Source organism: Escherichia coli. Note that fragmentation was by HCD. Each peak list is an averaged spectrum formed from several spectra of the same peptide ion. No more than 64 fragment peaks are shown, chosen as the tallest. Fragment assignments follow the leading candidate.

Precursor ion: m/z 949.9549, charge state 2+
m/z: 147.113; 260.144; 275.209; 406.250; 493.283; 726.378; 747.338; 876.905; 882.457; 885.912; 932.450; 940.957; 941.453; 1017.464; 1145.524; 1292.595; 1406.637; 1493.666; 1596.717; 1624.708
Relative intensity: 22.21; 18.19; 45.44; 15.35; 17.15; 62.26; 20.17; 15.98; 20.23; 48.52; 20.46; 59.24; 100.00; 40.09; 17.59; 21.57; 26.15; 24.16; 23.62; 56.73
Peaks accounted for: 147.113 -> y1; 260.144 -> int MK; 275.209 -> y2; 406.250 -> y3; 493.283 -> y4; 726.378 -> y12^2; 747.338 -> b14^2; 876.905 -> b16^2; 882.457 -> y7; 940.957 -> prec-H2O^2; 941.453 -> prec-NH3^2; 1017.464 -> b10; 1145.524 -> b11; 1292.595 -> b12; 1406.637 -> b13; 1493.666 -> b14; 1596.717 -> a15; 1624.708 -> b15
Rank 1: SGSTDQAVRDQFNSMKK
Confidence in the match: 98%
Mods: none
Theoretical neutral mass: 1897.8952 Da
Bond coverage: 8 of 16
Source protein: Cytochrome bd-I ubiquinol oxidase subunit 1 (cydA, P0ABJ9)
Protein's organism: Escherichia coli